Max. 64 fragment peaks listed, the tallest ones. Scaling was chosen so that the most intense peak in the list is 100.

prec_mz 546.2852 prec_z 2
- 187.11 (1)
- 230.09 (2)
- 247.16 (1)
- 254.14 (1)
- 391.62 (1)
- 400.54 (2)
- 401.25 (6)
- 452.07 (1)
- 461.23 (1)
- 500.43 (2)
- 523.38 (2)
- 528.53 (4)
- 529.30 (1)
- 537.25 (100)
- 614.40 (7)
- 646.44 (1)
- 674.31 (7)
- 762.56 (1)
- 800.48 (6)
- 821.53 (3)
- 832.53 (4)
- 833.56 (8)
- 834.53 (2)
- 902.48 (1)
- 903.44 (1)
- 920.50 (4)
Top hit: QYGENVFVK(+8.01)
Certainty: 99%
Modified residues: a heavy SILAC label on K9; Molecular formula: C44[13C]6H74N10[15N]2O15; Theoretical neutral mass: 1090.5539 Da; Precursor error: +1.8 ppm; Intensity explained: 77%; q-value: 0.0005; Neutral mass: 1090.556 Da
Peak annotations:
- 187.11 (1) = ?
- 230.09 (2) = ?
- 247.16 (1) = ?
- 254.14 (1) = ?
- 391.62 (1) = ?
- 400.54 (2) = ?
- 401.25 (6) = y3
- 452.07 (1) = ?
- 461.23 (1) = b4-NH3
- 500.43 (2) = y4
- 523.38 (2) = ?
- 528.53 (4) = ?
- 529.30 (1) = ?
- 537.25 (100) = parent-H2O++
- 614.40 (7) = y5
- 646.44 (1) = ?
- 674.31 (7) = b6-NH3
- 762.56 (1) = ?
- 800.48 (6) = y7
- 821.53 (3) = ?
- 832.53 (4) = ?
- 833.56 (8) = ?
- 834.53 (2) = ?
- 902.48 (1) = ?
- 903.44 (1) = ?
- 920.50 (4) = b8-NH3

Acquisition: The sample was taken from Staphylococcus aureus subsp. aureus str. Newman. Proteins were cut into peptides with trypsin. The method of fragmentation was CID. Fragment m/z values are accurate only to about 0.5.